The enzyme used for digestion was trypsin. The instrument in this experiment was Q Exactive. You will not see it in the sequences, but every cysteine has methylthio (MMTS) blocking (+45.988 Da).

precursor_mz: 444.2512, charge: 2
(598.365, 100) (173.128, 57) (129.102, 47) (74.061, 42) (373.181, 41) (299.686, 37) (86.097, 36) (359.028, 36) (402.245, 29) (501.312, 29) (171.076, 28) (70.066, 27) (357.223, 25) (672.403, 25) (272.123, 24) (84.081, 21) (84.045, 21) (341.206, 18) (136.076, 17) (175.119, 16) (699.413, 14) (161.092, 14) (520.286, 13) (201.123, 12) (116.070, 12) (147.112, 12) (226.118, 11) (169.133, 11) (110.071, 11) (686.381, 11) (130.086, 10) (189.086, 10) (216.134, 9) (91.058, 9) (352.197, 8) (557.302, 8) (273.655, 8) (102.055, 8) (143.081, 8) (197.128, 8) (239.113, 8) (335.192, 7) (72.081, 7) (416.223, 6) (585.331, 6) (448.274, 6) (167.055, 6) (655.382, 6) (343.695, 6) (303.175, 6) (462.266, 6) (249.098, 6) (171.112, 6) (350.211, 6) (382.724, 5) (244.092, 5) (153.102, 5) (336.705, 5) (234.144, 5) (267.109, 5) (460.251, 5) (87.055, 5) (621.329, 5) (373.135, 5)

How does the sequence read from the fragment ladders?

Taking the precursor at m/z 444.2512 with its charge of 2+, we get a neutral mass of 886.488 Da.

y ions: C-terminus first, starting mass water plus a proton (19.018):
y1 175.119: +156.101 = R
y2 303.175: +128.056 = Q
y3 402.245: +99.070 = V
y4 501.312: +99.067 = V
y5 598.365: +97.053 = P
y6 699.413: +101.048 = T
MH+ minus the last y ion: 188.08 = perhaps S + T (order unknown)

Partial sequence: [188.08 Da]TPVVQR.

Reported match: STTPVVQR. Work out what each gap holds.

The gap of 188.08 is ST, calculated 188.080.
Calculated mass 886.487 Da; observed 886.488 Da.

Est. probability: 0.99
Interpreted peaks: 70.066 = immonium P, 72.081 = immonium V, 74.061 = immonium T, 84.045 = immonium Q-NH3, 161.092 = a2, 171.076 = b2-H2O, 175.119 = y1, 189.086 = b2, 272.123 = b3-H2O, 299.686 = y5²⁺, 303.175 = y2, 341.206 = y6-H2O²⁺, 350.211 = y6²⁺, 402.245 = y3, 501.312 = y4, 598.365 = y5, 699.413 = y6